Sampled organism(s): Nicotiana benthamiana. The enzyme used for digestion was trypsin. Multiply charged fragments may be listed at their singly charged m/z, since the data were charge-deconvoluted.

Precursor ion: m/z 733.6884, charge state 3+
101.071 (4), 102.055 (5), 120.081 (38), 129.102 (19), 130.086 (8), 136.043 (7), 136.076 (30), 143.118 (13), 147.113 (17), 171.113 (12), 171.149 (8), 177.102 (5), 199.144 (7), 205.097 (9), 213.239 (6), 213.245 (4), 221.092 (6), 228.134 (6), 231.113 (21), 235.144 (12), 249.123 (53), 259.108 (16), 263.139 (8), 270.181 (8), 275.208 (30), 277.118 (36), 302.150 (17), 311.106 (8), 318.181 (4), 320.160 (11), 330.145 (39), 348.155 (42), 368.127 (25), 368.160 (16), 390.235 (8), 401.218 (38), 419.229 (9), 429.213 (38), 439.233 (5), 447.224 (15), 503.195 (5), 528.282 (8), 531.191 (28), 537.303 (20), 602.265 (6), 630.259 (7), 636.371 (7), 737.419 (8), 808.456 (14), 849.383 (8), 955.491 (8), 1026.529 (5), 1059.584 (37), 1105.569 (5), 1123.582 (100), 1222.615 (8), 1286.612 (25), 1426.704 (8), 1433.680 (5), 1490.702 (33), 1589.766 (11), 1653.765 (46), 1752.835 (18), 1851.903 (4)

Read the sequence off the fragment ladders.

Precursor: m/z 733.6884; charge: 3+; neutral mass: 2198.043 Da.

We read the y series from the C-terminus, starting from water plus a proton (19.018):
y1 147.113: +128.095 = K
y2 275.208: +128.095 = K
y3 390.235: +115.027 = D
y4 537.303: +147.068 = F
y5 636.371: +99.068 = V
y6 737.419: +101.048 = T
y7 808.456: +71.037 = A
y8 955.491: +147.035 = M(+15.99)
y9 1026.529: +71.038 = A
y10 1123.582: +97.053 = P
y11 1286.612: +163.030 = M(+31.99)
y12 1433.680: +147.068 = F
y13 1490.702: +57.022 = G
y14 1653.765: +163.063 = Y
y15 1752.835: +99.070 = V
y16 1851.903: +99.068 = V
The whole peptide (MH+) lies 347.15 above the last y ion, matching an unresolved gap

b ions: N-terminus first, starting mass one proton (1.007):
b2 277.118: +276.111 = possibly E + F (order not shown)
b3 348.155: +71.037 = A
b4 447.224: +99.069 = V

These steps get as far as <276.111>AVVYGFM[+31.9898]PAM[+15.9949]ATVFDKK, leaving the gaps open.

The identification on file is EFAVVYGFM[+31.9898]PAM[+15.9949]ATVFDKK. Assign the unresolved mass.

276.111: EF, 276.111 by calculation
Whole peptide: calculated 2198.043 Da, measured 2198.043.

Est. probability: 90%
Assigned peaks: a1 = 102.055, F immonium = 120.081, y1-18 = 129.102, y1-17 = 130.086, Y immonium = 136.076, internal AV-28 = 143.118, y1 = 147.113, internal AV = 171.113, internal VV-28 = 171.149, internal GF-28 = 177.102, internal VV = 199.144, internal GF = 205.097, internal YG = 221.092, internal VY-28 = 235.144, a2 = 249.123, b2-18 = 259.108, internal VY = 263.139, internal AVV = 270.181, y2 = 275.208, b2 = 277.118, internal FM[+31.9898] = 311.106, internal FAV = 318.181, a3 = 320.160, b3-18 = 330.145, b3 = 348.155, internal GFM[+31.9898] = 368.127, internal YGF = 368.160, y3 = 390.235, a4 = 419.229, b4-18 = 429.213, b4 = 447.224, b5-18 = 528.282, internal YGFM[+31.9898] = 531.191, y4 = 537.303, y5 = 636.371, y6 = 737.419, y7 = 808.456, y8 = 955.491, y9 = 1026.529, y10-64 = 1059.584, y10-18 = 1105.569, y10 = 1123.582, y11-64 = 1222.615, y11 = 1286.612, y13-64 = 1426.704, y12 = 1433.680, y13 = 1490.702, y14-64 = 1589.766, y14 = 1653.765, y15 = 1752.835, y16 = 1851.903